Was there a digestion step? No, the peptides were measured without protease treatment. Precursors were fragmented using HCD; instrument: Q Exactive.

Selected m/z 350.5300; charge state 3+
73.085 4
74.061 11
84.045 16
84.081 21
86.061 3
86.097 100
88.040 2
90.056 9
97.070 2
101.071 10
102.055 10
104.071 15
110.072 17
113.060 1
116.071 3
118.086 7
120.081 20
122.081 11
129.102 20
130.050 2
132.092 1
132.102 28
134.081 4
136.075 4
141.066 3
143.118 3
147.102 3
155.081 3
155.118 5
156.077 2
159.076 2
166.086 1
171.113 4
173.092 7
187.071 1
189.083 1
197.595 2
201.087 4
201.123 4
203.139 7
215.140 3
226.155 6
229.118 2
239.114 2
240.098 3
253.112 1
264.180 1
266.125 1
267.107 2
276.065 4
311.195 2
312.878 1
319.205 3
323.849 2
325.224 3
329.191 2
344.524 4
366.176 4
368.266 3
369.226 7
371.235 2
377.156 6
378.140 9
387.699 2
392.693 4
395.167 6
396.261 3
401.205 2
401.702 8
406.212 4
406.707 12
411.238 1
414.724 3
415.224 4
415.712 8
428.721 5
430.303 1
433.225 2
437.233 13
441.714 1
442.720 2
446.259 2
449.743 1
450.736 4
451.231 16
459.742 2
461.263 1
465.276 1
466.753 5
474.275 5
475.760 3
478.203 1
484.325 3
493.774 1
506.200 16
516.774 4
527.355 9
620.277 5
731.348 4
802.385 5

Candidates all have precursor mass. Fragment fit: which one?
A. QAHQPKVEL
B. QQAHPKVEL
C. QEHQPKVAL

Answer: C, QEHQPKVAL.

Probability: 99%
Peak annotations: immonium E-H2O = 84.045; immonium K-NH3 = 84.081; immonium L/I = 86.097; a1 = 101.071; immonium E = 102.055; immonium H = 110.072; y1 = 132.102; VA-CO internal = 143.118; VA internal = 171.113; b3-H2O++ = 189.083; y2 = 203.139; PK internal = 226.155; EH-CO internal = 239.114; b2-H2O = 240.098; b4-H2O++ = 253.112; y5++ = 264.180; HQ internal = 266.125; EH internal = 267.107; PKV internal = 325.224; parent-H2O+++ = 344.524; b6-NH3++ = 366.176; b3-H2O = 377.156; b3-NH3 = 378.140; b3 = 395.167; PKVA internal = 396.261; b7-H2O++ = 415.224; b7-NH3++ = 415.712; y4 = 430.303; b8-H2O++ = 450.736; b8-NH3++ = 451.231; b8++ = 459.742; y8++ = 461.263; b4-NH3 = 506.200; y5 = 527.355; b5 = 620.277; b6-NH3 = 731.348